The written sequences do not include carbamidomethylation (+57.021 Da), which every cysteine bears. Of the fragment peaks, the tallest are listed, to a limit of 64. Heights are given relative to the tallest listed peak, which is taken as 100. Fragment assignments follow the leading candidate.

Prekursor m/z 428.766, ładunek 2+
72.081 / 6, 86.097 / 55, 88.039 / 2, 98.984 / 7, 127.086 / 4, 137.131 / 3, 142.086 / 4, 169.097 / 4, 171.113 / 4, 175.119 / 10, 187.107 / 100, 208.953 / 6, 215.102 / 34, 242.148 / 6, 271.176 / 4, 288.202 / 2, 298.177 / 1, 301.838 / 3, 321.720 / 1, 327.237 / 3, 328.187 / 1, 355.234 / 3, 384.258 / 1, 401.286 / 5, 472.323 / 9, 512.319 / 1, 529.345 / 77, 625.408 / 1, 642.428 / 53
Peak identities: 175.119 -> y1; 288.202 -> y2; 401.286 -> y3; 472.323 -> y4; 529.345 -> y5; 642.428 -> y6; 321.720 -> y6++; 215.102 -> b2; 328.187 -> b3; 271.176 -> y2-NH3; 384.258 -> y3-NH3; 512.319 -> y5-NH3; 625.408 -> y6-NH3; 88.039 -> a1; 187.107 -> a2; 171.113 -> IG internal; 242.148 -> IGA internal; 355.234 -> IGAL internal; 72.081 -> imm. V; 86.097 -> imm. L/I
Hits: {"DVIGALLR": "very strong"}
Calculated monoisotopic mass: 855.5178 Da; Share of listed intensity explained: 92%; Cleavages seen: 6 of 7; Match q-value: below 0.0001; Source protein: Tyrosine specific protein phosphatases domain-containing protein (SMACR_02700, A0A8S9A808); Location: 167-174; Species: Sordaria macrospora; Neutral mass: 855.517 Da

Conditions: Source organism: Sordaria macrospora. The digestion used trypsin.